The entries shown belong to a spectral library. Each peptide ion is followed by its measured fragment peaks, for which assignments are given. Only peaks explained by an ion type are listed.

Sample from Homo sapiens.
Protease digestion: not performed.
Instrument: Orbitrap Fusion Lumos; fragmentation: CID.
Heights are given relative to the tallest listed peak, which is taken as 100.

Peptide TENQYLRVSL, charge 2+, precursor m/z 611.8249
'219.1339','36'(y2)  '231.0974','14'(b2)  '318.2025','11'(y3)  '473.1993','15'(b4)  '474.3029','93'(y4)
'494.2520','6'(b8-NH3 2+)  '496.7804','14'(y8 2+)  '497.2812','14'(y8 2+ M+1)  '502.7600','19'(b8 2+)  '537.2727','37'(b9-H2O 2+)
'546.2779','100'(b9 2+)  '587.3872','58'(y5)  '636.2611','19'(b5)  '731.3345','16'(b6-H2O)  '732.3268','14'(b6-NH3)
'749.3459','25'(b6)  '750.4517','55'(y6)  '878.5106','17'(y7)  '905.4481','66'(b7)  '992.5543','57'(y8)
'1004.5175','93'(b8)
P(correct): 99%

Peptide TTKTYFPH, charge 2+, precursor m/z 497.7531
'156.0763','12'(y1)  '203.1028','13'(b2)  '235.1192','66'(y2-H2O)  '253.1293','89'(y2)  '387.6989','17'(y6-H2O 2+)
'396.7042','99'(y6 2+)  '432.2461','19'(b4)  '563.2602','20'(y4)  '595.3067','17'(b5)  '646.2976','15'(y5-H2O)
'664.3098','100'(y5)  '742.3771','48'(b6)  '774.3983','17'(y6-H2O)  '792.4051','51'(y6)  '839.4302','35'(b7)
P(correct): 99%

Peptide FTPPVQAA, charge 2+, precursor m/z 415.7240
'161.0918','27'(y2)  '221.1280','8'(a2)  '249.1228','21'(b2)  '271.1394','4'(y3-H2O)  '272.1239','3'(y3-NH3)
'289.1500','18'(y3)  '294.1803','2'(int(PPV))  '328.1638','2'(b3-H2O)  '388.2189','3'(y4)  '443.2278','3'(b4)
'485.2699','3'(y5)  '493.2768','4'(int(PPVQA))  '542.2966','29'(b5)  '582.3236','30'(y6)  '652.3439','4'(b6-H2O)
'670.3552','100'(b6)  '724.3682','2'(b7-NH3)  '741.3922','24'(b7)
P(correct): 99%